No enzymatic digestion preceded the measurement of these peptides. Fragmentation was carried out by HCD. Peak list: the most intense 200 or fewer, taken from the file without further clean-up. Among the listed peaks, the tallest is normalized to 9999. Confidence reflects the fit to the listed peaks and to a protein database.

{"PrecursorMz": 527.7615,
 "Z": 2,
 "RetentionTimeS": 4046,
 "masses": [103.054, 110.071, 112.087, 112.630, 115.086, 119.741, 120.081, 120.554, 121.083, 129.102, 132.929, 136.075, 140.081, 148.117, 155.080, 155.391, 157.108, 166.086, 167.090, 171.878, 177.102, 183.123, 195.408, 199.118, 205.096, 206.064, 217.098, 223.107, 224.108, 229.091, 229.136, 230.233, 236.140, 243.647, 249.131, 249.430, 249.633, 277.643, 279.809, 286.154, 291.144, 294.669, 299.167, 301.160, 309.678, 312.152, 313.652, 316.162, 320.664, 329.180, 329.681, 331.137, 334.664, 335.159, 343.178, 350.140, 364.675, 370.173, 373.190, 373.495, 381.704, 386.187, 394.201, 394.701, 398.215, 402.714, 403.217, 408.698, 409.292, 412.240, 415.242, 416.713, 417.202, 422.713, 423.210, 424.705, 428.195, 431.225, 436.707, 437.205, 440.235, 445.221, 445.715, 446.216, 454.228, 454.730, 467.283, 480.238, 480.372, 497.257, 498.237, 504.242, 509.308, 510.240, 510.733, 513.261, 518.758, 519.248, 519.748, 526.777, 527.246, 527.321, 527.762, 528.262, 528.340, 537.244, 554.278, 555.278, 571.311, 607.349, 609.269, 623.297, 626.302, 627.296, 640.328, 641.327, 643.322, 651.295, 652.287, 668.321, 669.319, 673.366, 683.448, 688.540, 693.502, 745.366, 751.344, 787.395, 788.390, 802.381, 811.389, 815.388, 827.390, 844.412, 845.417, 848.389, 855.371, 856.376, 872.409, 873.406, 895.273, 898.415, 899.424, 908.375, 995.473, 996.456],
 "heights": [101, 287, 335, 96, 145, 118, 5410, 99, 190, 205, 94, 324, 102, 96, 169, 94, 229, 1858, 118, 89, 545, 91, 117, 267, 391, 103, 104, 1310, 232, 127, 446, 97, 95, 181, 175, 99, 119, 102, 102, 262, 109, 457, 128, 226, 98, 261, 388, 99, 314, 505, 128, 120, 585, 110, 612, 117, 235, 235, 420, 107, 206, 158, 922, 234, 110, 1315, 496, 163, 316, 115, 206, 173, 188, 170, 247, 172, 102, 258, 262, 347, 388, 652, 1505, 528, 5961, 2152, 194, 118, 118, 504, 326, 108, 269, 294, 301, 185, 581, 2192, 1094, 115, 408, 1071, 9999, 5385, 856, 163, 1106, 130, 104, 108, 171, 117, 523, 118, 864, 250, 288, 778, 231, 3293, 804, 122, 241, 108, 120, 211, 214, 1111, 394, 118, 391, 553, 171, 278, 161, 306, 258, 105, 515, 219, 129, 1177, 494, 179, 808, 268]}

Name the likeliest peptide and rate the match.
{"RSGRGGNFGF": "very strong, 99%"}

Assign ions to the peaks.
y(1)+ (166.09) | y(2)+ (223.11) | y(3)+ (370.17) | y(8)+ (811.39) | y(9)+ (898.42) | b(3)+ (301.16) | b(6)+ (571.31) | b(6)++ (286.15) | b(7)++ (343.18) | b(8)++ (416.71) | b(9)++ (445.22) | y(2)-H2O+ (205.10) | b(4)-NH3+ (440.24) | b(5)-NH3+ (497.26) | b(5)-NH3++ (249.13) | b(6)-NH3+ (554.28) | b(6)-NH3++ (277.64) | b(7)-NH3+ (668.32) | b(7)-NH3++ (334.66) | b(8)-NH3+ (815.39) | b(9)-NH3+ (872.41) | b(9)-NH3++ (436.71) | p-H2O++ (518.76) | p-NH3++ (519.25) | p++ (527.76) | int(GGN) (229.09) | Imm-R-NH3 (112.09) | Imm-F (120.08) | Imm-F M+1 (121.08) | y(1)+ M+1 (167.09) | y(2)+ M+1 (224.11) | b(5)-NH3++ M+1 (249.63) | p-NH3++ M+1 (519.75) | p++ M+1 (528.26) | b(6)-NH3+ M+1 (555.28) | b(7)-NH3+ M+1 (669.32) | b(9)-NH3+ M+1 (873.41) | y(9)+ M+1 (899.42)

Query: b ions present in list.
b3, b6, b7, b8 and b9.

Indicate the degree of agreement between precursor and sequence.
The error is -1.9 ppm, given a calculated m/z of 527.7625.

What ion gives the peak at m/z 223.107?
You are looking at y(2)+ at m/z 223.107, which corresponds to the last 2 residues (GF), charge 1+.